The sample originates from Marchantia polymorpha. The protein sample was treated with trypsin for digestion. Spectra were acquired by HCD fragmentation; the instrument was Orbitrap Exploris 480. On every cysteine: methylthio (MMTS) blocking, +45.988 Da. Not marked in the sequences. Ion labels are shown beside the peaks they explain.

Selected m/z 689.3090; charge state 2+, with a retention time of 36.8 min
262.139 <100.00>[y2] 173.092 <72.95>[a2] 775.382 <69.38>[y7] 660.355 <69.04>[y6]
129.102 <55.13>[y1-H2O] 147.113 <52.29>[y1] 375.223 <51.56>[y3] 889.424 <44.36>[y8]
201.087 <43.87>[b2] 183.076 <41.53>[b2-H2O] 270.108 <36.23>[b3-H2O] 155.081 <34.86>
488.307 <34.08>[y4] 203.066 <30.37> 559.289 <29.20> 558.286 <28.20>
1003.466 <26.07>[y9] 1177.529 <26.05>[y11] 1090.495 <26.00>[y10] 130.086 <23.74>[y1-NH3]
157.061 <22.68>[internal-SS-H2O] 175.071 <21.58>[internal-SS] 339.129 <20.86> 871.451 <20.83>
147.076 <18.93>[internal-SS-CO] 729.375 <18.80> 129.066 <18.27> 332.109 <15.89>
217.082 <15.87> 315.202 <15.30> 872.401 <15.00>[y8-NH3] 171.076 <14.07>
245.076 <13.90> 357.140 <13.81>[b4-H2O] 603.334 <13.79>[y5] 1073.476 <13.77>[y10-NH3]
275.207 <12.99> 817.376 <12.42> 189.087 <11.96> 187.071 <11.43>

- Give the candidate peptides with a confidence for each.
  EASSNNN[+0.9840]GDIIDK [confident]